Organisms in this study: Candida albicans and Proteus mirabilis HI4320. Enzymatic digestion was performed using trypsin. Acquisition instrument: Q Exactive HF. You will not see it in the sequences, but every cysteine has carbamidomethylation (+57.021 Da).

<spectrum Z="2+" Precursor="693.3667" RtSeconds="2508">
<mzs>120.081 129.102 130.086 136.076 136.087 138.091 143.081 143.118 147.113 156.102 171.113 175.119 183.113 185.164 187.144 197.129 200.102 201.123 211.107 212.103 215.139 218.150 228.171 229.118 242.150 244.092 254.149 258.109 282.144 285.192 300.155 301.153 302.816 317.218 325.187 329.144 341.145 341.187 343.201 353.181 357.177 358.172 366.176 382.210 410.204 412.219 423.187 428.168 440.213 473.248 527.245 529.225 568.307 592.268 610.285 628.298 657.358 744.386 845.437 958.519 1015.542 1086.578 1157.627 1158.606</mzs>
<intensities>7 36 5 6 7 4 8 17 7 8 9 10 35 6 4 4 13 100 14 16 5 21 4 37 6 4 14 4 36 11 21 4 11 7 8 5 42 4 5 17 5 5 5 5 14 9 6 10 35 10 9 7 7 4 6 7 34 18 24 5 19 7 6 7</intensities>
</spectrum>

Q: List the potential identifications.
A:
1. EVAAGITSPNEVKA 99%

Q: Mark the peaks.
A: internal-AA = 143.08 | internal-VA-CO = 143.12 | internal-VA = 171.11 | internal-IT-CO = 187.14 | internal-IT-H2O = 197.13 | internal-AAG = 200.10 | a(2) = 201.12 | b(2)-H2O = 211.11 | internal-PN = 212.10 | internal-IT = 215.14 | y(2) = 218.15 | internal-VK = 228.17 | b(2) = 229.12 | internal-VAA = 242.15 | internal-NE = 244.09 | b(3)-H2O = 282.14 | b(3) = 300.16 | y(3) = 317.22 | internal-PNE = 341.15 | b(4)-H2O = 353.18 | b(5)-H2O = 410.20 | internal-PNEV = 440.21 | internal-PNEVK = 568.31 | y(6) = 657.36 | y(7) = 744.39 | y(8) = 845.44 | y(9) = 958.52 | y(10) = 1015.54 | y(11) = 1086.58

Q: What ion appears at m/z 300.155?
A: Ion b(3) is the peak at m/z 300.155: the first 3 residues (EVA), charge 1+.

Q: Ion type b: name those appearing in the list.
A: b2 and b3.